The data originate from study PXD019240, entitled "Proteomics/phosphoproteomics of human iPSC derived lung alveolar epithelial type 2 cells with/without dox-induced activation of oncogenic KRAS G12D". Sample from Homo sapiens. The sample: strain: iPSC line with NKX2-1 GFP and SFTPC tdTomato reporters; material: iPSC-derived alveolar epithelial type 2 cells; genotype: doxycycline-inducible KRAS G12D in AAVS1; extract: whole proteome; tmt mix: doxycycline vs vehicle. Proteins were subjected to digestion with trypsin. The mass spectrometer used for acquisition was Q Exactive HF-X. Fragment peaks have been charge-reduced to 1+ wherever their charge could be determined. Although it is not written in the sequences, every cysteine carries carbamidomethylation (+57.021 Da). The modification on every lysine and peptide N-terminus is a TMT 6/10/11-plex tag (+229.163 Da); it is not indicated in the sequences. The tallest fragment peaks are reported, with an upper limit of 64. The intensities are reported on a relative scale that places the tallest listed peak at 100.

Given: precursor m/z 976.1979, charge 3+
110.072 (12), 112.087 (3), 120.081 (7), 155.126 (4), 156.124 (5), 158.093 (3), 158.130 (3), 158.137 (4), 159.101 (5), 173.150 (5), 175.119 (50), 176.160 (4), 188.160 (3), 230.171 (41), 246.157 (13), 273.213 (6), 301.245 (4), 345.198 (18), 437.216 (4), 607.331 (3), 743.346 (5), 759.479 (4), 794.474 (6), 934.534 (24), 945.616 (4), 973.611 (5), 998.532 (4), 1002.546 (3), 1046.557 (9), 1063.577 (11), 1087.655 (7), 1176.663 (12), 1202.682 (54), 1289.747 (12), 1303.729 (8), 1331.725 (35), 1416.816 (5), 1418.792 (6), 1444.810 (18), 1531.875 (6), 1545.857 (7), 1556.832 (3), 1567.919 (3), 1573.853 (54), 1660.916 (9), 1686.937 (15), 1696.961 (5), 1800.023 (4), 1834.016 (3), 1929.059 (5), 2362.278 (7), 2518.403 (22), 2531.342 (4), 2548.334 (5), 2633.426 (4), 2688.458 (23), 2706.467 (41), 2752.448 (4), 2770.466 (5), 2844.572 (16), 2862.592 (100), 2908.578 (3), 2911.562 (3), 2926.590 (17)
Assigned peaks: {"y1 +R": 175.119, "y3 +FD": 437.216, "y4 +K": 794.474, "y6 +GM(ox)": 998.532, "b1 +D": 345.198, "b3 +GK": 759.479, "b5 +TL": 973.611, "b6 +N": 1087.655, "b7 +D": 1202.682, "b8 +E": 1331.725, "b9 +L": 1444.810, "b10 +E": 1573.853, "b11 +I": 1686.937, "b12 +I": 1800.023, "b13 +E": 1929.059, "y1-NH3": 158.093, "y6-CH4SO": 934.534, "y7-CH4SO": 1063.577, "y8-CH4SO": 1176.663, "y9-CH4SO": 1289.747, "y10-CH4SO": 1418.792, "y11-CH4SO": 1531.875, "y12-CH4SO": 1660.916, "y18-CH4SO": 2518.403, "b10-NH3": 1556.832, "a5": 945.616, "a8": 1303.729, "a9": 1416.816, "a10": 1545.857, "p": 2926.590, "imm R-NH3": 112.087, "imm F": 120.081, "intact tag": 230.171}
Proposed peptides:
1. DGKTLNDELEIIEGM(ox)KFDR (99%)
Elemental formula: C119[13C]12H215N28[15N]3O41S
Theoretical neutral mass: 2925.5726 Da
Intensity explained: 61%
Backbone bonds with an ion: 14 of 18
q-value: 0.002
From protein: 60 kDa heat shock protein, mitochondrial (HSPD1, P10809)
Location: 203-221